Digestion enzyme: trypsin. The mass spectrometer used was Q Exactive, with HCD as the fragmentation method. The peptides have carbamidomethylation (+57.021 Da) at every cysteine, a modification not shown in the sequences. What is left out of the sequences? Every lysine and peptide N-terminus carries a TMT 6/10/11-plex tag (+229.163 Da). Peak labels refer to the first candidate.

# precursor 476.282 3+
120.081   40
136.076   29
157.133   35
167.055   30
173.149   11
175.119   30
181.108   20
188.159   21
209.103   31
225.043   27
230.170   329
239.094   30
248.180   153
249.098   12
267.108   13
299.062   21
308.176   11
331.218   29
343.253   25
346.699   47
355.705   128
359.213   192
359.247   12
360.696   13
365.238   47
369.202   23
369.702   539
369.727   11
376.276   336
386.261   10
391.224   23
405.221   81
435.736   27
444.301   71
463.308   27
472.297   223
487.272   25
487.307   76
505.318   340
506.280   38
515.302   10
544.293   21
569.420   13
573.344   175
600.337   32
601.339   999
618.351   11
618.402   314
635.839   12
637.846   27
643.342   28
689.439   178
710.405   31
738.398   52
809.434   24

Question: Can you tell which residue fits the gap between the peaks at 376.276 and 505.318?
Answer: Gap: 129.042 | Match: glutamate (E) | Residue mass: 129.043

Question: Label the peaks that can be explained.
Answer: y1 +K 376.276 | y2 +E 505.318 | y3 +L 618.402 | y4 +A 689.439 | b1 +E 359.213 | b2 +L 472.297 | b3 +E 601.339 | b4 +H 738.398 | b4^2 369.702 | b5 +A 809.434 | b5^2 405.221 | y1-17 359.247 | y2-18 487.307 | b4-18^2 360.696 | a1 331.218 | a2 444.301 | a3 573.344 | a4 710.405 | internal HA-28 181.108 | internal HA 209.103 | internal EH-18 249.098 | internal EH 267.108 | tag ion 230.170

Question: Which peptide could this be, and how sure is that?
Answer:
#1 ELEHALEK, confident, 99%

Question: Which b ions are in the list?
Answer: b1, b2, b3, b4 and b5.

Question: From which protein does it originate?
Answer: Porphobilinogen deaminase (HMBS, P08397), residues 80 to 87.

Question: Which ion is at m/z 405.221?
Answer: The ion b5^2 accounts for m/z 405.221: the first 5 residues (ELEHA), charge 2+.